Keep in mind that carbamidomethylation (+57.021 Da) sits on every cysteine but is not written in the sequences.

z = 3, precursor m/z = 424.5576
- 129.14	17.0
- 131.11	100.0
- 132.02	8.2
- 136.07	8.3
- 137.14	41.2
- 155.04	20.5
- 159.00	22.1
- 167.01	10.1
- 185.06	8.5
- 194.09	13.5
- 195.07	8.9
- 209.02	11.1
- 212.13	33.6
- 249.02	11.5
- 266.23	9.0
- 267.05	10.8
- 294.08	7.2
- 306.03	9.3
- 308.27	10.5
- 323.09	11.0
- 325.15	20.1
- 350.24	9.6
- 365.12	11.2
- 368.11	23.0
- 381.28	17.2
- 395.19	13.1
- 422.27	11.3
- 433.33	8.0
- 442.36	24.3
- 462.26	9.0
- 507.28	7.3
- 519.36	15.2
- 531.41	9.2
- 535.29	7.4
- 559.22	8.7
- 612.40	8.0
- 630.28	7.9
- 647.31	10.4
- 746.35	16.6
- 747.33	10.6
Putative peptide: SATEHVQGHLGK[Label:13C(6)15N(2)]
Posterior probability: 99%
Chemical formula: C47[13C]6H86N16[15N]2O18; Mass error: +0.0 ppm; Precursor neutral mass: 1270.651 Da
Ions assigned:
- 129.14	17.0 = ?
- 131.11	100.0 = a2
- 132.02	8.2 = ?
- 136.07	8.3 = ?
- 137.14	41.2 = y1-H2O
- 155.04	20.5 = y1
- 159.00	22.1 = b2
- 167.01	10.1 = ?
- 185.06	8.5 = ?
- 194.09	13.5 = y2-H2O
- 195.07	8.9 = ?
- 209.02	11.1 = ?
- 212.13	33.6 = y2
- 249.02	11.5 = ?
- 266.23	9.0 = ?
- 267.05	10.8 = ?
- 294.08	7.2 = ?
- 306.03	9.3 = ?
- 308.27	10.5 = ?
- 323.09	11.0 = ?
- 325.15	20.1 = y3
- 350.24	9.6 = ?
- 365.12	11.2 = ?
- 368.11	23.0 = b7-H2O++
- 381.28	17.2 = ?
- 395.19	13.1 = ?
- 422.27	11.3 = ?
- 433.33	8.0 = ?
- 442.36	24.3 = y8++
- 462.26	9.0 = y4
- 507.28	7.3 = ?
- 519.36	15.2 = y5
- 531.41	9.2 = ?
- 535.29	7.4 = ?
- 559.22	8.7 = b11++
- 612.40	8.0 = ?
- 630.28	7.9 = y6-NH3
- 647.31	10.4 = y6
- 746.35	16.6 = y7
- 747.33	10.6 = ?

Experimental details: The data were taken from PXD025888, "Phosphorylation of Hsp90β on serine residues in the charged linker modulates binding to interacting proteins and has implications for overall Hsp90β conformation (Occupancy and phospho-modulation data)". Organism: Homo sapiens. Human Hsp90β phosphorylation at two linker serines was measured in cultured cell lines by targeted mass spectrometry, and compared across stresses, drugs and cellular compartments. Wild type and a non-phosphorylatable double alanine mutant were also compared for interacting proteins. Mass spectrometer: Orbitrap Fusion. MS2 resolution: low (0.5 m/z tolerance).